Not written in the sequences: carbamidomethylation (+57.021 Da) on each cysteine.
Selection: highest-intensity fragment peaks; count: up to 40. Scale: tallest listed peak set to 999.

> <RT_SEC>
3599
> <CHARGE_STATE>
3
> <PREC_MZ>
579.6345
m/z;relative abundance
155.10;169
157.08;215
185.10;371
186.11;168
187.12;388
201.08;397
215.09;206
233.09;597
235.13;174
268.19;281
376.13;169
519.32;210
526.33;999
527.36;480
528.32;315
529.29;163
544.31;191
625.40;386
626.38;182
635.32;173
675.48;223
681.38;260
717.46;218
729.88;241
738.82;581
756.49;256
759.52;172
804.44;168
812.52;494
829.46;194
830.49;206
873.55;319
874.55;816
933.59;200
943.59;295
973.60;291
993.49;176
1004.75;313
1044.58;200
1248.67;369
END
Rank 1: IFDIDEAEEGVK(+8)DLK(+8) [0.99]
PTMs: a heavy SILAC label on K12 and a heavy SILAC label on K15; Calculated mass: 1735.8851 Da; Species: Homo sapiens; Neutral mass: 1735.882 Da
What each peak is: 155.10 [y1] | 233.09 [a2] | 268.19 [y2] | 376.13 [b3] | 519.32 [y4] | 675.48 [y6] | 681.38 [y12(2+)] | 729.88 [y13-18(2+)] | 738.82 [y13(2+)] | 804.44 [b7 or y7] | 812.52 [y14(2+)] | 933.59 [y8 or b8] | 1004.75 [y9] | 1044.58 [b9-18] | 1248.67 [y11]

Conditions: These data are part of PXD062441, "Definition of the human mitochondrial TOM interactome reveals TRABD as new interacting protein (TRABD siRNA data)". The sample under study is from Homo sapiens. Sample conditions: strain: HEK293 Flp-In T-REx; material: whole cell lysate; medium: SILAC DMEM high glucose with 10% dialyzed FBS; time: 72 h after siRNA transfection; silac mix: TRABD siRNA versus non-targeting siRNA. Proteins were proteolysed with trypsin. These are HCD spectra acquired on Orbitrap Ascend. Fragments were measured at unit resolution, so match them within 0.5 m/z.